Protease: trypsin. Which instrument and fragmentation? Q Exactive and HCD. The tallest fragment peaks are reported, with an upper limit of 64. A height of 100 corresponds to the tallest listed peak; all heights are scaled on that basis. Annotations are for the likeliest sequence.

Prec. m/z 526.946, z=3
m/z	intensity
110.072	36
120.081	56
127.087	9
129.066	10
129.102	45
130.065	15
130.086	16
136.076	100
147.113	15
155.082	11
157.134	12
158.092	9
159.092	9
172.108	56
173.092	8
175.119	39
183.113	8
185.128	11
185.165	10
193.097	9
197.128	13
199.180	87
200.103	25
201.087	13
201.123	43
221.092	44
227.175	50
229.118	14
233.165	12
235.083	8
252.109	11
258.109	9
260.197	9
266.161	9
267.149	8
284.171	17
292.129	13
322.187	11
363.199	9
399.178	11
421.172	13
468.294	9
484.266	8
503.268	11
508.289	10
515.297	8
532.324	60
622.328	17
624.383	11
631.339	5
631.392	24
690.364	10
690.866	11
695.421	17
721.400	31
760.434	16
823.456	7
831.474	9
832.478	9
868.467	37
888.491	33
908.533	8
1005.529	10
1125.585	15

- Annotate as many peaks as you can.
  - y1, 175.119
- y4, 508.289
- y5, 622.328
- y6, 721.400
- y7, 868.467
- y8, 1005.529
- y8 2+, 503.268
- y11 2+, 690.364
- b1, 129.066
- b2, 200.103
- y1-NH3, 158.092
- a2, 172.108
- int. FNH, 399.178
- immonium H, 110.072
- immonium F, 120.081
- immonium Y, 136.076
- y11 2+ 13C, 690.866

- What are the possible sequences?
  [Carbamidomethyl]-AALFNHFVNYGLR 85%

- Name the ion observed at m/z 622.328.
  The ion y5 accounts for m/z 622.328: the last 5 residues (NYGLR), charge 1+.